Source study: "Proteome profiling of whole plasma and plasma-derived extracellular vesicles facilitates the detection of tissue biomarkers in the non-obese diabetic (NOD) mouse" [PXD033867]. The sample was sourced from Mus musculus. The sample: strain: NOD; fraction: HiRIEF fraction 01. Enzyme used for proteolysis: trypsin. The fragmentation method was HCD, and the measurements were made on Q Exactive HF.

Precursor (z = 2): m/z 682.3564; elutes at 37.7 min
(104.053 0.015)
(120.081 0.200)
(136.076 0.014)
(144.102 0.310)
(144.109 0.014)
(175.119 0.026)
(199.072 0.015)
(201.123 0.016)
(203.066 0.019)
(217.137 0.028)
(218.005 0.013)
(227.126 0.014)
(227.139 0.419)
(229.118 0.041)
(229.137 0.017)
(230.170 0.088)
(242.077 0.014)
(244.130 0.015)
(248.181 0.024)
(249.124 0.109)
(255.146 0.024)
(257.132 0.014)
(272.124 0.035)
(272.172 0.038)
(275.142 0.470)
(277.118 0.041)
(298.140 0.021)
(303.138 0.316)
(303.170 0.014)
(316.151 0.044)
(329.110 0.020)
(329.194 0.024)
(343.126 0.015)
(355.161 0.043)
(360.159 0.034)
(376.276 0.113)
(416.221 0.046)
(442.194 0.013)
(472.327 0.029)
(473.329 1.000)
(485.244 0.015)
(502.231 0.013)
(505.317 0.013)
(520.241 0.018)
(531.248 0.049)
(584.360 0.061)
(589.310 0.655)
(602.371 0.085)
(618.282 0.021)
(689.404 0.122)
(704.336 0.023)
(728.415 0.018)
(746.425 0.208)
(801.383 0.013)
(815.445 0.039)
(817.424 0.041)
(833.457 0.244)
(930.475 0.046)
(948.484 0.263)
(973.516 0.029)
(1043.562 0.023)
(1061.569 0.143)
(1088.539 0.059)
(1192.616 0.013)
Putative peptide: [Acetyl]-LM[Oxidation]LDSGSEPK[TMT6plex]
Certainty: 99%
Formula: C55[13C]4H99N12[15N]O21S
Mass error: +5.8 ppm
Matched intensity: 59%
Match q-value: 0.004
Stretches of unproven order: L1-M2
Fragment ions: 104.053 = immonium M | 201.123 = internal LD-CO | 203.066 = internal DS | 229.118 = internal LD | 230.170 = intact tag | 275.142 = a2 | 298.140 = internal LDS-H2O | 303.138 = b2 | 316.151 = internal LDS | 376.276 = y1 | 416.221 = b3 | 473.329 = y2 | 531.248 = b4 | 584.360 = y3-H2O | 602.371 = y3 | 618.282 = b5 | 689.404 = y4 | 728.415 = y5-H2O | 746.425 = y5 | 815.445 = y6-H2O | 833.457 = y6 | 930.475 = y7-H2O | 948.484 = y7 | 1043.562 = y8-H2O | 1061.569 = y8